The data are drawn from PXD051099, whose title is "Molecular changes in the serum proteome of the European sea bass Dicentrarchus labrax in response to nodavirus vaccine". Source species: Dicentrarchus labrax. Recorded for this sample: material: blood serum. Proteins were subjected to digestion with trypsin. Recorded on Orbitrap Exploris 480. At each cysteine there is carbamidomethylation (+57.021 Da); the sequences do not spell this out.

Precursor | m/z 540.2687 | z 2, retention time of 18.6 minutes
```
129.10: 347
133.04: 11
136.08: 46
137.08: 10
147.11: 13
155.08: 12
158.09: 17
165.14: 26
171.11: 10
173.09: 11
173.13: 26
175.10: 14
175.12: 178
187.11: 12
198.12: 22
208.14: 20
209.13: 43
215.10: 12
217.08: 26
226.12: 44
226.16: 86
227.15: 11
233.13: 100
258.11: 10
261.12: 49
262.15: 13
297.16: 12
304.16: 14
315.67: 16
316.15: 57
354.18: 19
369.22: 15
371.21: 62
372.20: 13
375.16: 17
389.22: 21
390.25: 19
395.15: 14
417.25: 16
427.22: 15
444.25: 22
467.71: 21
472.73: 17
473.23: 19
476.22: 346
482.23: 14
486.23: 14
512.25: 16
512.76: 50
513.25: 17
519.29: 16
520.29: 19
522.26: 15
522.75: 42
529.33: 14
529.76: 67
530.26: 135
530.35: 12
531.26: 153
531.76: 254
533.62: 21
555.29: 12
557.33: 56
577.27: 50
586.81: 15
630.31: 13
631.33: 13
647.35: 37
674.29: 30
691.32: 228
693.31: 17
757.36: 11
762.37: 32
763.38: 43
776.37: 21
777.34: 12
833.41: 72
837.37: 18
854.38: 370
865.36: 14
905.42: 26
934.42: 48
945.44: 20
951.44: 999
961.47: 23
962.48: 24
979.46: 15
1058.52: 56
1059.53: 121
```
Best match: KPYNCLER
Chance of being right: 99%
Precursor error: -0.1 ppm | Explained intensity: 63% | Bonds covered: 7 of 7 | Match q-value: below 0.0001 | Protein match: Alpha-2-macroglobulin (LOC127362918, A0A8P4G962) | Taxon: Dicentrarchus labrax | Order not shown by the fragments: none
Fragment ions: 133.04 [imm. C(cam)], 136.08 [imm. Y], 158.09 [y1-NH3], 175.12 [y1], 208.14 [b2-H2O], 209.13 [b2-NH3], 226.16 [b2], 233.13 [internal PY-CO], 261.12 [internal PY], 304.16 [y2], 371.21 [b3-H2O], 375.16 [internal PYN], 389.22 [b3], 417.25 [y3], 467.71 [y7-NH3++], 476.22 [y7++], 486.23 [b4-NH3], 531.26 [prec-H2O++], 531.76 [prec-NH3++], 577.27 [y4], 674.29 [y5-NH3], 691.32 [y5], 776.37 [b6], 854.38 [y6], 905.42 [b7], 934.42 [y7-NH3], 951.44 [y7]